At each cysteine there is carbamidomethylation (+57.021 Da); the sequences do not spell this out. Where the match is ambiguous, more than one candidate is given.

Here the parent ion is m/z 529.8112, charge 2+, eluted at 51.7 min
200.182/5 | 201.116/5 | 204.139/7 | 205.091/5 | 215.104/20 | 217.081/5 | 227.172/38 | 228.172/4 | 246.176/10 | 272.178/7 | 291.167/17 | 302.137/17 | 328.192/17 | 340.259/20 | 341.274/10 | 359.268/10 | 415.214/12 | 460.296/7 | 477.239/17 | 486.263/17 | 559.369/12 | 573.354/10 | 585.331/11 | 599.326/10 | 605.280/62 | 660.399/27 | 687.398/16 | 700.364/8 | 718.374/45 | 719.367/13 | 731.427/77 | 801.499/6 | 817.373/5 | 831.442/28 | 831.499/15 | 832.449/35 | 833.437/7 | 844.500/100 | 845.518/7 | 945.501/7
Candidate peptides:
1. DVLASDVLVK [0.95]
PTMs: none
Chemical formula: C47H83N11O16
Share of listed intensity explained: 41%
Bonds covered: 5 of 9
Precursor neutral mass: 1057.608 Da
Order taken from the database: D1-V2, D6-V7, L8-K10
Peaks accounted for: 215.104 = b2, 228.172 = y2-H2O, 302.137 = internal SDV, 328.192 = b3, 359.268 = y3, 486.263 = b5, 573.354 = y5, 660.399 = y6, 700.364 = b7, 731.427 = y7, 844.500 = y8

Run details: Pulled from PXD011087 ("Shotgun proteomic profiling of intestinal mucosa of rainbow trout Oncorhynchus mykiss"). Sample source (organism): Oncorhynchus mykiss. Sample conditions: material: posterior intestinal mucosa; treatment: Yersinia ruckeri biotype 1 (CSF007-82) bath exposure; time: 3 days post exposure; extract: FASP tryptic digest. Proteins were cut into peptides with trypsin. The spectra were recorded on TripleTOF 5600.